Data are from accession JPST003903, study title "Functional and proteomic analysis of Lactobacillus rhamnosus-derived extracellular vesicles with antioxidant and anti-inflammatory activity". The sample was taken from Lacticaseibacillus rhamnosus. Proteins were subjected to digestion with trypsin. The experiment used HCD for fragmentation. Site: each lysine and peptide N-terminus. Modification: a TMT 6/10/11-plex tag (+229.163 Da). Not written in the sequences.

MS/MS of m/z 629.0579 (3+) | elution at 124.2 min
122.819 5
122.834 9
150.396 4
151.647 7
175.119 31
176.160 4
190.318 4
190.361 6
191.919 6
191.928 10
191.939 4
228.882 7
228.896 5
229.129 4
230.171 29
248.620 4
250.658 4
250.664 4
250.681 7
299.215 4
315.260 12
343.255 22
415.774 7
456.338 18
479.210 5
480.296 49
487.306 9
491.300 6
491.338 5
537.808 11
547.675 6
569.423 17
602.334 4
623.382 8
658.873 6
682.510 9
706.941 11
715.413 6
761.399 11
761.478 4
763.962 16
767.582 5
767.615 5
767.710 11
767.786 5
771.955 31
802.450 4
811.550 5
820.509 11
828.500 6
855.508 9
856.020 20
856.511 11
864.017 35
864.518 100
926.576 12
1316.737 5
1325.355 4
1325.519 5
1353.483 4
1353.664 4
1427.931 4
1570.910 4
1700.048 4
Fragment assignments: y1 +R = 175.119, y5 2+ = 415.774, y6 2+ +E = 480.296, y7 2+ +D = 537.808, y8 2+ +E = 602.334, y9 +I = 1316.737, y9 2+ = 658.873, y10 2+ +I = 715.413, y11 2+ +L = 771.955, b1 +I = 343.255, b2 +L = 456.338, b3 +I = 569.423, b4 +I = 682.510, b5 +E = 811.550, b6 +D = 926.576, b8 2+ +EK = 706.941, b9 2+ +N = 763.962, b10 2+ +L = 820.509, b11 2+ +A = 856.020, y2-NH3 = 229.129, a1 = 315.260, precursor-NH3 3+ = 623.382, internal-EK = 487.306, tag ion = 230.171
Sequence: ILIIEDEKNLAR
Chance of being right: 0.99
Competing matches: nothing close
Theoretical neutral mass: 1884.1450 Da
Precursor mass error: +3.6 ppm
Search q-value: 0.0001
From protein: DNA-binding response regulator (BWR10_08155, A0A0D6UEB0)
Species: Lacticaseibacillus rhamnosus
Residues whose order the peaks leave open: none